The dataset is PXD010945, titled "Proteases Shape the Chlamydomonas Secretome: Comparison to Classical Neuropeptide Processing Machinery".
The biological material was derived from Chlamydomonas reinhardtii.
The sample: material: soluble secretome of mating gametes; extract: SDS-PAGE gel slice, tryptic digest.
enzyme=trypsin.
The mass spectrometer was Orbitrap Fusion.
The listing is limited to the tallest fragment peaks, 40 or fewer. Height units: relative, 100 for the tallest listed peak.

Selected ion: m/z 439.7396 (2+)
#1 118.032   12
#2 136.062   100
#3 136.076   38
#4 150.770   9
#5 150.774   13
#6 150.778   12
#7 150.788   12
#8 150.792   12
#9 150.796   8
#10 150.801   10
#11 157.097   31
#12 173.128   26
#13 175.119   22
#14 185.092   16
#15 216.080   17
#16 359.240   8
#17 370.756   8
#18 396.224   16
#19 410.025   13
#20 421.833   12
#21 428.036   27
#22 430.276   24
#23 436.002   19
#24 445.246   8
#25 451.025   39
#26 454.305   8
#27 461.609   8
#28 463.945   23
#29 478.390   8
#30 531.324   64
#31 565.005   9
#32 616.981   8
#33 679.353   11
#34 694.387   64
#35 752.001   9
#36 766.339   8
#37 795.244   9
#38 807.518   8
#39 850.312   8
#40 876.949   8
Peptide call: SPYTAALR
Probability correct: 0.99
Modified residues: none | Formula: C39H63N11O12 | Calculated mass: 877.4658 Da | Explained intensity: 37% | Bond coverage: 6 of 7 | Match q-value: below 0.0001 | Taxon: Chlamydomonas reinhardtii | Observed mass: 877.465 Da | Order not shown by the fragments: A6-L7
Ion assignments: 175.119 y1; 359.240 y3; 430.276 y4; 531.324 y5; 694.387 y6; 396.224 y7++; 185.092 b2; 157.097 a2; 136.076 imm(Y)